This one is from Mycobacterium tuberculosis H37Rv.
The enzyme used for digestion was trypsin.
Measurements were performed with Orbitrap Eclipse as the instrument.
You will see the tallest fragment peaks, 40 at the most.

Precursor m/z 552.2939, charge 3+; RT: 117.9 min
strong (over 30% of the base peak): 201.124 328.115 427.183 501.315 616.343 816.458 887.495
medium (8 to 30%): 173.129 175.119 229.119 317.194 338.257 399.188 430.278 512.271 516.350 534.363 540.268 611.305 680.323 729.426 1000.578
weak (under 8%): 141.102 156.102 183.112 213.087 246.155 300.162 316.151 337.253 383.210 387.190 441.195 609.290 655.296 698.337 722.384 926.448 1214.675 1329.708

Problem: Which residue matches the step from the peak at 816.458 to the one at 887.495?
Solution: The step is 71.037; alanine (A) has residue mass 71.037 and matches it.

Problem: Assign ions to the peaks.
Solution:
- y1, 175.119
- y2, 246.155
- y3, 317.194
- y4, 430.278
- y5, 501.315
- y6, 616.343
- y7, 729.426
- y8, 816.458
- y9, 887.495
- y10, 1000.578
- y12, 1214.675
- y13, 1329.708
- b2, 229.119
- b4, 441.195
- b6, 655.296
- b9, 926.448
- a2, 201.124
- int PD, 213.087
- int SLD, 316.151
- int PDD, 328.115
- int ASLD, 387.190
- int PDDV, 427.183
- int PDDVL, 540.268
- int PDDVLA, 611.305

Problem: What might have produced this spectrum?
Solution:
1) DIPDDVLASLDAIAAR - 0.99

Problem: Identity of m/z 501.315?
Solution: That's y5 at m/z 501.315, in other words the last 5 residues (AIAAR), charge 1+.

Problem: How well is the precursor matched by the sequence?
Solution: The computed m/z is 552.2931; the error is therefore +1.5 ppm.

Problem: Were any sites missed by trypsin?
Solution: No.